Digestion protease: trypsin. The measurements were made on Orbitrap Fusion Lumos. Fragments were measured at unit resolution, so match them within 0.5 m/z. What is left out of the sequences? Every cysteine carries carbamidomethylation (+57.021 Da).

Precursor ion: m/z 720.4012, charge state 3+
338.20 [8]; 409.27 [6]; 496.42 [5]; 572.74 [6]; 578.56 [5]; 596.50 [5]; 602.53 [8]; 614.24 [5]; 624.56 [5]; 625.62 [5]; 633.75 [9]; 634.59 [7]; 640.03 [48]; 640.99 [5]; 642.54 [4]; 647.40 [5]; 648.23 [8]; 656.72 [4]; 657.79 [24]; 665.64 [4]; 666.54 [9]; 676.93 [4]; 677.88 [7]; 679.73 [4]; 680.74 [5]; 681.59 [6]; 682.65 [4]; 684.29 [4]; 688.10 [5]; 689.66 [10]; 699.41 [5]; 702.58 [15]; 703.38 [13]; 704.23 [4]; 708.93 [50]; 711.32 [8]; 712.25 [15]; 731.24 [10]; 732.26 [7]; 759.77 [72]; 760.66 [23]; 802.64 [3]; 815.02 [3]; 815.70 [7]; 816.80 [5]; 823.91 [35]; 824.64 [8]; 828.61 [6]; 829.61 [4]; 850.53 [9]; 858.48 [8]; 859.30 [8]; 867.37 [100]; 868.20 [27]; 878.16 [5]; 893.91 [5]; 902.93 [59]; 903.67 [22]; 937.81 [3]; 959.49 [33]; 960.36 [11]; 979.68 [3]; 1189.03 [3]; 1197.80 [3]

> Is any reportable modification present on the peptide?
None.

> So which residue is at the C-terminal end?
Lysine (K).

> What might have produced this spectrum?
ELLASQGFSNVNFKPLPAVK - firm, 99%

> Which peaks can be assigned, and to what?
657.79 y12²⁺
731.24 y13²⁺
759.77 y14²⁺
823.91 y15²⁺
867.37 y16²⁺
902.93 y17²⁺
959.49 y18²⁺
640.03 y18³⁺
642.54 b6
699.41 b7
338.20 b3-H2O
409.27 b4-H2O

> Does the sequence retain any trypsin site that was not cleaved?
No.

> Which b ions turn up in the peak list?
b6 and b7.

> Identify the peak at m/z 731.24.
The identity of the m/z 731.24 peak is y13²⁺: the last 13 residues (FSNVNFKPLPAVK), charge 2+.